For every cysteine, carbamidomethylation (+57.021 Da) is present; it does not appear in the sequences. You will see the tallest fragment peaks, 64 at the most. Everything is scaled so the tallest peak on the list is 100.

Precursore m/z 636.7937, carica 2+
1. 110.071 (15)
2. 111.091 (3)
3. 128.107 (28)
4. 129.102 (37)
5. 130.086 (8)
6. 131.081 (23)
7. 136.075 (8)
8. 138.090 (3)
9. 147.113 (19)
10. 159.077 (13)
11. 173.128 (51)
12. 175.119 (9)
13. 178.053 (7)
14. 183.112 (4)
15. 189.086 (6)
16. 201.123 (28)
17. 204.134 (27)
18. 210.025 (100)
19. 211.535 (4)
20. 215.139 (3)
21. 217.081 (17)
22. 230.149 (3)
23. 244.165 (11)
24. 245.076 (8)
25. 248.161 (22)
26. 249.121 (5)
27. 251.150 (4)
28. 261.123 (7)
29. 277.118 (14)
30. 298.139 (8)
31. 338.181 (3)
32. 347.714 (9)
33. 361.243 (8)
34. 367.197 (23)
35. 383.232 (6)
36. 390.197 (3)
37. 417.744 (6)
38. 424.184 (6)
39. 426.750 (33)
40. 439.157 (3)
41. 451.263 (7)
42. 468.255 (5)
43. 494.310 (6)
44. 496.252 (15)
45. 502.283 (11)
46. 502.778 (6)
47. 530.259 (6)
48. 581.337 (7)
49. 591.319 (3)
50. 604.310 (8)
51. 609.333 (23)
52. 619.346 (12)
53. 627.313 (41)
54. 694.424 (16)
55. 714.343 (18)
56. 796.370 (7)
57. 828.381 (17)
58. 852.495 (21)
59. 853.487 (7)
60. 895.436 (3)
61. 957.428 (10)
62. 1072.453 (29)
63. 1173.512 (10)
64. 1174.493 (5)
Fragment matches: 129.102 -> y1-H2O, 130.086 -> y1-NH3, 136.075 -> immonium Y, 147.113 -> y1, 173.128 -> a2, 183.112 -> b2-H2O, 201.123 -> b2, 204.134 -> y2, 298.139 -> b3-H2O, 367.197 -> y3, 424.184 -> internal-PYY, 530.259 -> y4, 627.313 -> y5, 714.343 -> y6, 828.381 -> y7, 957.428 -> y8, 1072.453 -> y9, 1173.512 -> y10
Shortlist: {"VTDENSPYYGK": "very high"}
Modified residues: none; Theoretical neutral mass: 1271.5670 Da; Backbone bonds with an ion: 10 of 10; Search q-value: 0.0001

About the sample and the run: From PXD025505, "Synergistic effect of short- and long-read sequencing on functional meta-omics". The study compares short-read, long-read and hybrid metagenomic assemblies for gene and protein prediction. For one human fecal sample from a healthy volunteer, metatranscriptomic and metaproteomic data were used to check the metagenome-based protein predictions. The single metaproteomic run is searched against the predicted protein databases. Recorded for this sample: organism: human gut metagenome; material: feces; clinical group: healthy; extract: protein fraction from sequential DNA/RNA/protein extraction, in-gel tryptic digest. The digesting enzyme was trypsin. Mass spectrometer: Q Exactive HF.